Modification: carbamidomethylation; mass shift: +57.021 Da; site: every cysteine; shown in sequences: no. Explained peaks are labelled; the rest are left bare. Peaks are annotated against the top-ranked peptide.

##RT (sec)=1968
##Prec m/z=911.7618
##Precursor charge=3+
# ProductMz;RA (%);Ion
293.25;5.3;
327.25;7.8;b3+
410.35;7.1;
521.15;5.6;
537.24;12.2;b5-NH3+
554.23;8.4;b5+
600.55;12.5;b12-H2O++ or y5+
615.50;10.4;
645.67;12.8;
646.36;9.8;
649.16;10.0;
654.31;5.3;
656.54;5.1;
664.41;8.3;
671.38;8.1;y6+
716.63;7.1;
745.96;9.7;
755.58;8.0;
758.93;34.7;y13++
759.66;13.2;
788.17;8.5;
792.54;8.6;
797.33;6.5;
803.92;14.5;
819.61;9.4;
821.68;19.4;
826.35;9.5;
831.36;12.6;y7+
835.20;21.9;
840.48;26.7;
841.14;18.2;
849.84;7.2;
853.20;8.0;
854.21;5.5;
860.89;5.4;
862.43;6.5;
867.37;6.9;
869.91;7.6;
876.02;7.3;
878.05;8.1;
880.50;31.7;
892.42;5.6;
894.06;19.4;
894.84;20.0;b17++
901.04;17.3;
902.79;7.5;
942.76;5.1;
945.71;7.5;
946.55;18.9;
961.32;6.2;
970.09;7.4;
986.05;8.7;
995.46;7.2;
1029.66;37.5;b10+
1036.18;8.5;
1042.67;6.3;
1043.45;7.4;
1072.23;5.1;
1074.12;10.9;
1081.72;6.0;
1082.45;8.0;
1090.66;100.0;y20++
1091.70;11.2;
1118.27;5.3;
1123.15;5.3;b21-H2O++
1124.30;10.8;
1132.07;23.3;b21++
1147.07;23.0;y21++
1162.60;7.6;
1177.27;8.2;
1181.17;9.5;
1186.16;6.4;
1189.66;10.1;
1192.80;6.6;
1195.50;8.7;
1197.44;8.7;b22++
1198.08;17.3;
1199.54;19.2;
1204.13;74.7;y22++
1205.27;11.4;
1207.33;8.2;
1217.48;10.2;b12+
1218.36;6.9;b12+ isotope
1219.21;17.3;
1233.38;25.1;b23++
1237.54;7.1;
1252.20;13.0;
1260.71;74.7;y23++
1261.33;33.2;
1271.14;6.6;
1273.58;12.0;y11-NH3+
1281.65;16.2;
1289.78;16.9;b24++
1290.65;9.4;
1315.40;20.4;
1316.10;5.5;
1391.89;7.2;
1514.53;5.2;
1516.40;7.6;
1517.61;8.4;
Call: NVINIPHLGASTPESEENCAEMAIH
Estimated probability: 99%
Chemical formula: C114H181N33O41S2
Calculated monoisotopic mass: 2732.2534 Da
Error: +3.7 ppm
Share of listed intensity explained: 40%
Cleavages seen: 13 of 24
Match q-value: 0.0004
Specificity: one end was not made by the enzyme
Order not fixed by the main ion series: N1-V2, P6-A10, S11-T12, P13-E17, A20-E21

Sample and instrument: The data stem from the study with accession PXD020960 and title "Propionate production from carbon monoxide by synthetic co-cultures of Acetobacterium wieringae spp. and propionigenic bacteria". Species listed for the study: Acetobacterium wieringae and Anaerotignum neopropionicum DSM 3847. Enzymatic digestion was performed using trypsin. Measured on LTQ Orbitrap (CID). Low-resolution MS/MS; allow 0.5 m/z on fragment masses.